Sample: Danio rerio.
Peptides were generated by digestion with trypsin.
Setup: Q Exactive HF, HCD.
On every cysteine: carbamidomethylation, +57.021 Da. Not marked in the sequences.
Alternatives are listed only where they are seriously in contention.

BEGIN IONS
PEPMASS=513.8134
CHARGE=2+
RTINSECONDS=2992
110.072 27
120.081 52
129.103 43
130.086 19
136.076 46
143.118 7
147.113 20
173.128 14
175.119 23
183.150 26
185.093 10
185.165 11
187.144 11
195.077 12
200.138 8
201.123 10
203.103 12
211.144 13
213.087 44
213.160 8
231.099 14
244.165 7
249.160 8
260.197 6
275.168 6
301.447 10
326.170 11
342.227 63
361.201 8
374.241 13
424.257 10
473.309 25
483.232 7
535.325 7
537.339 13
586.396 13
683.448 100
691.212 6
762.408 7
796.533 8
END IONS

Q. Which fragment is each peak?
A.
  147.113 y1
  260.197 y2
  374.241 y3
  473.309 y4
  586.396 y5
  683.448 y6
  342.227 y6++
  796.533 y7
  231.099 b2
  129.103 y1-H2O
  130.086 y1-NH3
  213.087 b2-H2O
  326.170 b3-H2O
  203.103 a2
  183.150 int LP-CO
  185.165 int IV-CO
  211.144 int LP
  213.160 int IV
  424.257 int PIVN
  537.339 int PIVNL

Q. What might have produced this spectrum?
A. ETLPIVNLK - 99%